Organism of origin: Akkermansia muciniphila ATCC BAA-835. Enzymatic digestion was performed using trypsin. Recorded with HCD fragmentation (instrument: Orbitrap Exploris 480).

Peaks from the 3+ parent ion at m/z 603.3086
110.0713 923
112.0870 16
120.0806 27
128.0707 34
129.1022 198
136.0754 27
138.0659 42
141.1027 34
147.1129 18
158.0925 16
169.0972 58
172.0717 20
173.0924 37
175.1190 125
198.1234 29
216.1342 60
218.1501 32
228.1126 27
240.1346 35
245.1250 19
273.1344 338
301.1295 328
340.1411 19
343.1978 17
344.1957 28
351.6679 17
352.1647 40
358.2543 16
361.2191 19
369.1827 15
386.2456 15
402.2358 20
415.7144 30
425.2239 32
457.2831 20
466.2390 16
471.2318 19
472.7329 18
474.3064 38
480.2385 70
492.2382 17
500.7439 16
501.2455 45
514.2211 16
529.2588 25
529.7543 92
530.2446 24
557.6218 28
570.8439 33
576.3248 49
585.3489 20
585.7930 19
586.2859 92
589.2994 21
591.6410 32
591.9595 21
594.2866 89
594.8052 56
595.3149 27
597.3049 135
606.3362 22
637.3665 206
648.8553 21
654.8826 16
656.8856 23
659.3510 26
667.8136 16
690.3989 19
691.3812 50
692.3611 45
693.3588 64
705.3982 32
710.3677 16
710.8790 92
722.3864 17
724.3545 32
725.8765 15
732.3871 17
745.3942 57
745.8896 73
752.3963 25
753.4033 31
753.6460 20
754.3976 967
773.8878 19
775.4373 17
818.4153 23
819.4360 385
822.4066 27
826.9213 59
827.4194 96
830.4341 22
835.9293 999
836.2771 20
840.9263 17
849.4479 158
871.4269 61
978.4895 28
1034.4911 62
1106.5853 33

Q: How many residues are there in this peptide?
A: 15 residues long.

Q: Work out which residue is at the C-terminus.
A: It is arginine (R).

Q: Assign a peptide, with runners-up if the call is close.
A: HYSGTRKEPDYLVSR
Est. probability: 99%

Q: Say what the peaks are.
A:
175.1190,y(1)
361.2191,y(3)
474.3064,y(4)
637.3665,y(5)
752.3963,y(6)
849.4479,y(7)
425.2239,y(7)²⁺
978.4895,y(8)
1106.5853,y(9)
710.8790,y(12)²⁺
754.3976,y(13)²⁺
835.9293,y(14)²⁺
557.6218,y(14)³⁺
301.1295,b(2)
351.6679,b(6)²⁺
830.4341,b(7)
415.7144,b(7)²⁺
480.2385,b(8)²⁺
586.2859,b(10)²⁺
667.8136,b(11)²⁺
724.3545,b(12)²⁺
773.8878,b(13)²⁺
158.0925,y(1)-NH3
245.1250,y(2)-NH3
344.1957,y(3)-NH3
457.2831,y(4)-NH3
745.3942,y(13)-H2O²⁺
745.8896,y(13)-NH3²⁺
826.9213,y(14)-H2O²⁺
827.4194,y(14)-NH3²⁺
471.2318,b(8)-H2O²⁺
273.1344,a(2)
597.3049,prec-H2O³⁺
110.0713,immonium H
112.0870,immonium R-NH3
136.0754,immonium Y